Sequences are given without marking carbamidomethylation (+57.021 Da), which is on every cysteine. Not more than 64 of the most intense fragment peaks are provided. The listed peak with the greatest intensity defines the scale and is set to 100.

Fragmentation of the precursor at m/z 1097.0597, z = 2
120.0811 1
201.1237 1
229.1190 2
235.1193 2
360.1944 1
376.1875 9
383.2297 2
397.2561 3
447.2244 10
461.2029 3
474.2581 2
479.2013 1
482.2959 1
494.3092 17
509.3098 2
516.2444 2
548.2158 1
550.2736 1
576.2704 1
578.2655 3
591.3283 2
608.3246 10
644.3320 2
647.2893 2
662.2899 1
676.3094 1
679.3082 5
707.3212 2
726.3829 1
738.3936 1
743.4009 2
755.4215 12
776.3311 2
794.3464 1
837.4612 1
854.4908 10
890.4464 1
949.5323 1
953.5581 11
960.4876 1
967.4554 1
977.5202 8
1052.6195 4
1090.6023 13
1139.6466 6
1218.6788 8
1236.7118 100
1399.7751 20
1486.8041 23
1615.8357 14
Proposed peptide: DLFAMESYPSVVVFNPHLK - 0.99
Molecular formula: C103H153N23O28S
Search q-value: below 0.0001
Precursor neutral mass: 2192.105 Da
Identified fragments: immonium F 120.0811; a2 201.1237; b2 229.1190; int(PH) 235.1193; b3 376.1875; int(PSVV) 383.2297; y3 397.2561; b4 447.2244; int(PSVVV) 482.2959; y4 494.3092; a5 550.2736; b5 578.2655; y5-17 591.3283; y6-17 738.3936; y6 755.4215; b7-18 776.3311; b7 794.3464; y7-17 837.4612; y7 854.4908; y8 953.5581; b17^2 967.4554; y9 1052.6195; y11 1236.7118; y12 1399.7751; y13 1486.8041; y14 1615.8357

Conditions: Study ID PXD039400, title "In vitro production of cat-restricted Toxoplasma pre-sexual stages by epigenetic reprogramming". The study covers Homo sapiens and Toxoplasma gondii RH. Sample details: strain: RH AP2XII-1 mAID / AP2XI-2 mAID; material: infected human foreskin fibroblast cells; genotype: AP2XII-1 and AP2XI-2 conditional double knockdown (auxin-inducible degron); treatment: indole-3-acetic acid (AP2 depletion); time: 48 h; medium: DMEM with 10% fetal bovine serum. Digestion: trypsin. The instrument used was Q Exactive HF.